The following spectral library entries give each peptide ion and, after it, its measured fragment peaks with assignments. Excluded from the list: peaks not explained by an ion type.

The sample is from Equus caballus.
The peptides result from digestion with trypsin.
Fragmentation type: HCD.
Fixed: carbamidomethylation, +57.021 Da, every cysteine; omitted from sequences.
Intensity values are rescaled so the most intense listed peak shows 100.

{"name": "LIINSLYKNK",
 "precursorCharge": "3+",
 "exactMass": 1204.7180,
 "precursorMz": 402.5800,
 "peak_list": [[199.181, 100, "a2"], [866.475, 34, "y7"], [261.156, 34, "y2"], [752.430, 30, "y6"], [315.166, 29, "int(INS)"], [292.166, 27, "int(YK)"], [552.314, 24, "y4"], [389.251, 24, "y3"], [227.175, 20, "b2"], [228.134, 19, "int(IN)"], [173.128, 17, "int(SL-CO)"], [147.113, 16, "y1"], [183.113, 16, "int(SL-H2O)"], [297.154, 16, "int(INS-H2O)"], [202.082, 12, "int(NS)"], [665.399, 12, "y5"], [849.449, 11, "y7-NH3"], [201.124, 10, "int(SL)"], [200.139, 8, "int(IN-CO)"], [490.284, 8, "y8²⁺"], [372.224, 7, "y3-NH3"], [243.146, 7, "y2-H2O"], [244.129, 7, "y2-NH3"], [848.459, 4, "y7-H2O"], [535.286, 4, "y4-NH3"], [371.240, 3, "y3-H2O"], [433.741, 3, "y7²⁺"], [376.720, 3, "y6²⁺"]]}
Certainty: 99%